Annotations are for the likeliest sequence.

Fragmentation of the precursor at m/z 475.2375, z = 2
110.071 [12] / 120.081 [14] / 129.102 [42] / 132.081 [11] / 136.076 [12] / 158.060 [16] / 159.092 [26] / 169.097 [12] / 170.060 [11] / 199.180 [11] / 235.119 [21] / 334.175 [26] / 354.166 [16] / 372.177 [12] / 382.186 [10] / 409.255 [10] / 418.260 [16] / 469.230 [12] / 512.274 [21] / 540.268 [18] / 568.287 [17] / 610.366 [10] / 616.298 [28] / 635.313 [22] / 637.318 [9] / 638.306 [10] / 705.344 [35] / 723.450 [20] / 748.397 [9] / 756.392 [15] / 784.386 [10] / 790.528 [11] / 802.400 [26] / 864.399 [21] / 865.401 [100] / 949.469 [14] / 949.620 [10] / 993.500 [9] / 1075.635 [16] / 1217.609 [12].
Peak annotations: 110.071 immonium H, 120.081 immonium F, 334.175 y3, 372.177 int(HPH), 382.186 b3, 469.230 int(PHPH), 568.287 y5, 616.298 b5, 637.318 int(PHPHPA), 705.344 y6, 756.392 a7, 784.386 b7, 802.400 y7, 949.469 precursor
ID: FPHPHPAF
Certainty: 0.90
Other possibilities: HPFPHPAF (0.10)
Another sequence also explains some of the peaks.
Molecular formula: C48H60N12O9 | Share of listed intensity explained: 33% | Source protein: Iroquois-class homeodomain protein IRX-3 (IRX3, P78415) | Observed mass: 948.460 Da

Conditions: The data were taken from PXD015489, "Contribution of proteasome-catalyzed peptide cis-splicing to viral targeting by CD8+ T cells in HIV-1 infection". Sample origin: Homo sapiens. Sample conditions: strain: C8166; material: T cell line cells; treatment: uninfected; extract: HLA class I-bound peptides (W6/32 immunoprecipitation). Sample preparation did not include digestion with a protease. Mass spectrometer used: Orbitrap Fusion Lumos.